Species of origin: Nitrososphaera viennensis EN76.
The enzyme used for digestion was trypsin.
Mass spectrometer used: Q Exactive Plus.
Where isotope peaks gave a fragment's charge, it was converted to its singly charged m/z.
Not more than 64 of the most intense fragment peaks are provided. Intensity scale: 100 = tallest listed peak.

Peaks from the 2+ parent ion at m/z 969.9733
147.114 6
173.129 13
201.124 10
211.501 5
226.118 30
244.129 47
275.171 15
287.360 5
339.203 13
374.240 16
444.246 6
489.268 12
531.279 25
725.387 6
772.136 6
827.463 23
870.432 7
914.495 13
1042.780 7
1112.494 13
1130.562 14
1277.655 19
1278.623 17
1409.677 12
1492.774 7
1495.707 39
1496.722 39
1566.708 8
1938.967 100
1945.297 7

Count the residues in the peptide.
17 amino acid residues.

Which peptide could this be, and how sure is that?
SLDKSMFSESPLQDVQK 99%

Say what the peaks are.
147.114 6 y1
173.129 13 a2
201.124 10 b2
211.501 5 none
226.118 30 none
244.129 47 int DK
275.171 15 y2
287.360 5 none
339.203 13 int PLQ
374.240 16 y3
444.246 6 b4
489.268 12 y4
531.279 25 b5
725.387 6 none
772.136 6 none
827.463 23 y7
870.432 7 none
914.495 13 y8
1042.780 7 none
1112.494 13 b10
1130.562 14 y10
1277.655 19 none
1278.623 17 none
1409.677 12 none
1492.774 7 none
1495.707 39 y13
1496.722 39 y13 13C
1566.708 8 none
1938.967 100 none
1945.297 7 none